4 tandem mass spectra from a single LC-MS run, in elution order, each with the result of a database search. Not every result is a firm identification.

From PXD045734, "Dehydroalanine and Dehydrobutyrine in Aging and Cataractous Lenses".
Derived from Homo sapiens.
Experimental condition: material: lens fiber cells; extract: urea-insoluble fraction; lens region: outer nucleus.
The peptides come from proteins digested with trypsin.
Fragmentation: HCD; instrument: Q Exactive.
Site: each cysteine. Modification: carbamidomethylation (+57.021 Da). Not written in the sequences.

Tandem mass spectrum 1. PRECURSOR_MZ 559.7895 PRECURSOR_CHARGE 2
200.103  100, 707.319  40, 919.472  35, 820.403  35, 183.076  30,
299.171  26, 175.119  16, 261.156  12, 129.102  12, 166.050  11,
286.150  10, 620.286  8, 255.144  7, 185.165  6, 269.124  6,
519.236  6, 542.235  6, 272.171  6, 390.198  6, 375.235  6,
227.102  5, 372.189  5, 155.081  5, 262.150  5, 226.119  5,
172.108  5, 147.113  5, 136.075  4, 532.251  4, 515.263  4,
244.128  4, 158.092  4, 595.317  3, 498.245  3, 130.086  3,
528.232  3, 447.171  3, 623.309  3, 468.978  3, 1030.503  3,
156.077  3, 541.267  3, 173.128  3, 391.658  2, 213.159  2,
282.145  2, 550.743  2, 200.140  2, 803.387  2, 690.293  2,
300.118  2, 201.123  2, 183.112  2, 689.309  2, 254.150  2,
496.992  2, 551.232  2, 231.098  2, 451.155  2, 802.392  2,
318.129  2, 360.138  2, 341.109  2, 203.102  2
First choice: AQVISTEENK (99%)
Modifications: none
Precursor error: +2.6 ppm
Matched intensity: 73%
Organism: Homo sapiens
Measured neutral mass: 1117.564 Da
Annotated peaks:
200.103  100 b2, 707.319  40 y6, 919.472  35 y8, 820.403  35 y7, 183.076  30 b2-NH3,
299.171  26 b3, 175.119  16 unknown, 261.156  12 y2, 129.102  12 y1-H2O, 166.050  11 unknown,
286.150  10 unknown, 620.286  8 y5, 255.144  7 unknown, 185.165  6 internal VI-CO, 269.124  6 unknown,
519.236  6 y4, 542.235  6 unknown, 272.171  6 unknown, 390.198  6 y3, 375.235  6 unknown,
227.102  5 unknown, 372.189  5 y3-H2O, 155.081  5 unknown, 262.150  5 unknown, 226.119  5 unknown,
172.108  5 a2, 147.113  5 y1, 136.075  4 unknown, 532.251  4 unknown, 515.263  4 y9-H2O++,
244.128  4 y2-NH3, 158.092  4 unknown, 595.317  3 unknown, 498.245  3 unknown, 130.086  3 y1-NH3,
528.232  3 unknown, 447.171  3 internal STEE, 623.309  3 unknown, 468.978  3 unknown, 1030.503  3 y9-NH3,
156.077  3 unknown, 541.267  3 unknown, 173.128  3 internal IS-CO, 391.658  2 unknown, 213.159  2 internal VI,
282.145  2 b3-NH3, 550.743  2 unknown, 200.140  2 unknown, 803.387  2 unknown, 690.293  2 y6-NH3,
300.118  2 internal STE-H2O, 201.123  2 internal IS, 183.112  2 internal IS-H2O, 689.309  2 y6-H2O, 254.150  2 unknown,
496.992  2 unknown, 551.232  2 unknown, 231.098  2 internal TE, 451.155  2 unknown, 802.392  2 y7-H2O,
318.129  2 internal STE, 360.138  2 internal TEE, 341.109  2 unknown, 203.102  2 internal TE-CO

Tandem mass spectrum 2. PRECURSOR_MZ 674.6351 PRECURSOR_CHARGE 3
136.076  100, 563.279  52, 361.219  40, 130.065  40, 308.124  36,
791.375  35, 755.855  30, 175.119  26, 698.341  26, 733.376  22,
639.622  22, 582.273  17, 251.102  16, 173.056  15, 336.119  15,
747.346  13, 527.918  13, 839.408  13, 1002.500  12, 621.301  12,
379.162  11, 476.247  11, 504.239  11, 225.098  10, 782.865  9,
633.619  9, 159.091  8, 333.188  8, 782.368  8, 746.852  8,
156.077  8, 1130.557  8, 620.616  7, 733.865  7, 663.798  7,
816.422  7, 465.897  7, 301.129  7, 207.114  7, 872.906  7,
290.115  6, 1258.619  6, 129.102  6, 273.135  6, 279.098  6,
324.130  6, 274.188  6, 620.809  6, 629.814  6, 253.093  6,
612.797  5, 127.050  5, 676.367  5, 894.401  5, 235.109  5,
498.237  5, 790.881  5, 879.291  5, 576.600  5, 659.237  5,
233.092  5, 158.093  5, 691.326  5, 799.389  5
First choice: unassigned
Measured neutral mass: 2020.883 Da

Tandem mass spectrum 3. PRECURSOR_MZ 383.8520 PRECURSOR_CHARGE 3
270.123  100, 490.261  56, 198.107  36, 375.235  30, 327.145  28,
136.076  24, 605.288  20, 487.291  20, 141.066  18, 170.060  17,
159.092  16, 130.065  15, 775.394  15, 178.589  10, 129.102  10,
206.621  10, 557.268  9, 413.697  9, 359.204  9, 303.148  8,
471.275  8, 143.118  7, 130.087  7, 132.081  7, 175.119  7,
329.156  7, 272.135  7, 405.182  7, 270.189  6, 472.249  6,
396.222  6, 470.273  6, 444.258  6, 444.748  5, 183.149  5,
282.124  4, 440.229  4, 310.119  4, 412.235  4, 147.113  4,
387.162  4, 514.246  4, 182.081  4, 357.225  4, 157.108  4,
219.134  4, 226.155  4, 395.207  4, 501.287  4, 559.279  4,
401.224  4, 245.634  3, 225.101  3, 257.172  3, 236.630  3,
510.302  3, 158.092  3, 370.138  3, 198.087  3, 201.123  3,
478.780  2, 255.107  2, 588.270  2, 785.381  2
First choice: no reliable match
Measured neutral mass: 1148.534 Da

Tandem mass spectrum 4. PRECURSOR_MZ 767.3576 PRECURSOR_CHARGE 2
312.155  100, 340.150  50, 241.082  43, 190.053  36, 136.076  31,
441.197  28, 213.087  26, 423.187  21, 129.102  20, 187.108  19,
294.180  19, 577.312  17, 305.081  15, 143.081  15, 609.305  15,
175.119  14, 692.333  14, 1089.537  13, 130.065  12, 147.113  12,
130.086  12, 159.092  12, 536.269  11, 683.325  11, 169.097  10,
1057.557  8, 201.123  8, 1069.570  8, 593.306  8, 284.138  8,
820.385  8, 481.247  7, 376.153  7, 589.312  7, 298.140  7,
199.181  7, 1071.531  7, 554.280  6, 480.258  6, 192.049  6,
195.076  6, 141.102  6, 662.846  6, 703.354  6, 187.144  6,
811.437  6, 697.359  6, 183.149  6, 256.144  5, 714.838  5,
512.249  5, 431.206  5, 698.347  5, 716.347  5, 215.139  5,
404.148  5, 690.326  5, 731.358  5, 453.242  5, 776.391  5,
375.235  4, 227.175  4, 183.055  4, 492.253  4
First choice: unassigned
Measured neutral mass: 1532.701 Da